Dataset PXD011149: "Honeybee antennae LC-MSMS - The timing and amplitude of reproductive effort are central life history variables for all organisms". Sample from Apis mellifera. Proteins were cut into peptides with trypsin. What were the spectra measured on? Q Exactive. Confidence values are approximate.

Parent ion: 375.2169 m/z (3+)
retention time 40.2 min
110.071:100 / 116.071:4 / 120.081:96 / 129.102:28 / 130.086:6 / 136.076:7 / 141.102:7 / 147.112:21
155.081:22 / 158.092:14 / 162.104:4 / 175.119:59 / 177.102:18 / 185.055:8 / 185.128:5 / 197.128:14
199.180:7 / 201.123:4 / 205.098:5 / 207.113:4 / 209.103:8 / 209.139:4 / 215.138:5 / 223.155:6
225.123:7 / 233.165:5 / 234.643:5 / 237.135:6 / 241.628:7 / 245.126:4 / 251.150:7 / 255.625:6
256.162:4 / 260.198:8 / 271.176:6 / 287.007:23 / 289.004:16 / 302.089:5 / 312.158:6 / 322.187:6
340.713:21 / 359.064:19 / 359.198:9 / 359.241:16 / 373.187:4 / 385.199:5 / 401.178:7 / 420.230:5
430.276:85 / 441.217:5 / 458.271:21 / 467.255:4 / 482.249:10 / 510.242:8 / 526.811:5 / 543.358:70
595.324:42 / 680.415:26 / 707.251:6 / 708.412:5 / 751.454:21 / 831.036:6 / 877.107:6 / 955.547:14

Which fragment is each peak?
175.119 [y1 +R], 359.241 [y3 +AL], 430.276 [y4 +A], 543.358 [y5 +L], 680.415 [y6 +H], 340.713 [y6(2+)], 751.454 [y7 +A], 955.547 [y9 +GF], 526.811 [y10(2+) +P], 373.187 [b4], 158.092 [y1-17], 271.176 [y2-17], 141.102 [a2], 155.081 [PG internal], 177.102 [GF-28 internal], 185.128 [LA internal], 205.098 [GF internal], 209.103 [AH internal], 223.155 [HL-28 internal], 251.150 [HL internal], 322.187 [AHL internal], 510.242 [PGFAH internal], 110.071 [Imm-H], 120.081 [Imm-F]

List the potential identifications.
  APGFAHLAALR: 99%

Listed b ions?
b4.

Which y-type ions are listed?
y1, y3, y4, y5, y6, y7, y9 and y10.